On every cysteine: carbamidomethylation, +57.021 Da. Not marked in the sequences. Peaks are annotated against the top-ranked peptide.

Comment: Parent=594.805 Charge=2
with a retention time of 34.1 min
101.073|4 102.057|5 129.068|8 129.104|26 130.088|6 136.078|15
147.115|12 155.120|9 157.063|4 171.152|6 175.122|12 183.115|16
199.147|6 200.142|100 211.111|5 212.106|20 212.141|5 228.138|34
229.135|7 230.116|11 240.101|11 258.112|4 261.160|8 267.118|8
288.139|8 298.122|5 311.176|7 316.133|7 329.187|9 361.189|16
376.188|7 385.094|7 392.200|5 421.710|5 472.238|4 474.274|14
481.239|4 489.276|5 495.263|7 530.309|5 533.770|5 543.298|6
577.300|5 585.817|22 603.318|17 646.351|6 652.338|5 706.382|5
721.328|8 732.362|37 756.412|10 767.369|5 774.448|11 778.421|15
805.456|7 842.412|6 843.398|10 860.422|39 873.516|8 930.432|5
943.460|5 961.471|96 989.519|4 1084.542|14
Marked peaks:
* 175.122 = y1 +R
* 361.189 = y3 +GE
* 474.274 = y4 +L
* 603.318 = y5 +E
* 732.362 = y6 +E
* 860.422 = y7 +Q
* 961.471 = y8 +T
* 481.239 = y8^2
* 228.138 = b2 +NL
* 329.187 = b3 +T
* 842.412 = y7-H2O
* 843.398 = y7-NH3
* 421.710 = y7-H2O^2
* 943.460 = y8-H2O
* 472.238 = y8-H2O^2
* 211.111 = b2-NH3
* 311.176 = b3-H2O
* 200.142 = a2
* 212.106 = internal-TQ-H2O
* 230.116 = internal-TQ
* 240.101 = internal-QE-H2O
* 258.112 = internal-QE
* 101.073 = Imm-Q
* 102.057 = Imm-E
Proposed sequence: NLTQEELGER, probability 0.99
Chemical formula: C48H81N15O20
Explained intensity: 59%
Bond coverage: 7 of 9
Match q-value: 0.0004
Residues the ladder does not order: N1-L2, G8-E9
Another precursor seems to contribute: EWVKEELQK (2+), giving y1 147.115, b2 316.133, b4 543.298, y5 646.351, y6 774.448, y7 873.516

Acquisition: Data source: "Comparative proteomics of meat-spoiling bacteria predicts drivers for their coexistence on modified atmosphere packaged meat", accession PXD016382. Digestion enzyme: trypsin. Measured on Q Exactive HF-X (HCD).